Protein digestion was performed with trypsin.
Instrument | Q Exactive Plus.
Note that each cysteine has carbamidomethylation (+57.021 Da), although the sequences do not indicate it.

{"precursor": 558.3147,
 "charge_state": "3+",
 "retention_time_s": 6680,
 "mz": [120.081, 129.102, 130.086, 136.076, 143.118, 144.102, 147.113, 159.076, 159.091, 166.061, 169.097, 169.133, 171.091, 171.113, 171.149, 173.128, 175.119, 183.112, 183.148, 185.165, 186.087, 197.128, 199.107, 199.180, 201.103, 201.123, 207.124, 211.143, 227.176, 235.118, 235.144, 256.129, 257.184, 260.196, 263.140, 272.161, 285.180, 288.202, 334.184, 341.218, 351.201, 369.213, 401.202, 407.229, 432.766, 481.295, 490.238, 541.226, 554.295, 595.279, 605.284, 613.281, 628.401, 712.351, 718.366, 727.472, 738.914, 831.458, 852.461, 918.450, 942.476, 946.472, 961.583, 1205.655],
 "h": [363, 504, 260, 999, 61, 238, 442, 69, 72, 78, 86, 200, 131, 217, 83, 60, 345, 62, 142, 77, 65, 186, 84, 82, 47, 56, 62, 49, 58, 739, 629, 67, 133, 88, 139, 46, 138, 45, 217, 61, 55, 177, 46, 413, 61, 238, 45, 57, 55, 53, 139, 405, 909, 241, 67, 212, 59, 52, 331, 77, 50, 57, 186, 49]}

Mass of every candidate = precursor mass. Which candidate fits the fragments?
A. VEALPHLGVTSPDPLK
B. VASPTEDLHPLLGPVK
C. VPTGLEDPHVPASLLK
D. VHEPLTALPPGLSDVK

Choose C, VPTGLEDPHVPASLLK. Matched b and y ion counts: 2 for A, 2 for B, 12 for C and 1 for D.

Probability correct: 99%
Fragment matches:
- 129.102: y1-H2O+
- 130.086: y1-NH3+
- 147.113: y1+
- 169.133: a2+
- 197.128: b2+
- 256.129: int(PTG)
- 260.196: y2+
- 272.161: int(TGL)
- 334.184: int(PHV)
- 369.213: int(PTGL)
- 401.202: int(TGLE)
- 432.766: y8++
- 481.295: y9++
- 613.281: int(PTGLED)
- 628.401: y6+
- 712.351: b7+
- 727.472: y7+
- 738.914: y14++
- 946.472: b9+
- 961.583: y9+
- 1205.655: y11+